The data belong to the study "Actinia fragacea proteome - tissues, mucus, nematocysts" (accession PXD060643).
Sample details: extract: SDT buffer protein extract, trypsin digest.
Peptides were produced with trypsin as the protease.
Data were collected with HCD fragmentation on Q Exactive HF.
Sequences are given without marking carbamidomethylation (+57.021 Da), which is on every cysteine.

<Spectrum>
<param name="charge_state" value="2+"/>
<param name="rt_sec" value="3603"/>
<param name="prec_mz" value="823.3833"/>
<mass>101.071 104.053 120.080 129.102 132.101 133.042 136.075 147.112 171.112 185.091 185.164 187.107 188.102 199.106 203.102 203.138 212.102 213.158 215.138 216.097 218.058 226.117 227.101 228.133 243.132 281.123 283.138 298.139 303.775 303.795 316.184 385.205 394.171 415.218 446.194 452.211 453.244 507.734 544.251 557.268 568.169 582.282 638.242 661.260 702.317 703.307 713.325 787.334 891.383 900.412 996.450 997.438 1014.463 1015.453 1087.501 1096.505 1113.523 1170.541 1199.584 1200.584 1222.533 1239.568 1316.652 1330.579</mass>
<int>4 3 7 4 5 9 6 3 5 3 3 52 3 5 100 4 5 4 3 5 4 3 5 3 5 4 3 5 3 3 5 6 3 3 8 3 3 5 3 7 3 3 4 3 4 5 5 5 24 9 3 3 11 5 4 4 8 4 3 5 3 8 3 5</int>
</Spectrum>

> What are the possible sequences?
NPSLGGTCLNVGCIPS, probability 99%

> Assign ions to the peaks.
* 133.04 = immonium C(cam)
* 185.09 = y2-H2O
* 203.10 = y2
* 212.10 = b2
* 216.10 = internal GGT
* 228.13 = internal LGG
* 281.12 = b3-H2O
* 316.18 = y3
* 452.21 = b5-NH3
* 787.33 = b8
* 900.41 = b9
* 996.45 = b10-H2O
* 997.44 = b10-NH3
* 1014.46 = b10
* 1096.51 = b11-NH3
* 1113.52 = b11
* 1170.54 = b12
* 1330.58 = b13

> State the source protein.
Dihydrolipoyl dehydrogenase (LOC116287806, A0A6P8H1U8, Actinia tenebrosa), residues 75 to 90.

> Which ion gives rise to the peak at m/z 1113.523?
The identity of the m/z 1113.523 peak is b11: the first 11 residues (NPSLGGTCLNV), charge 1+.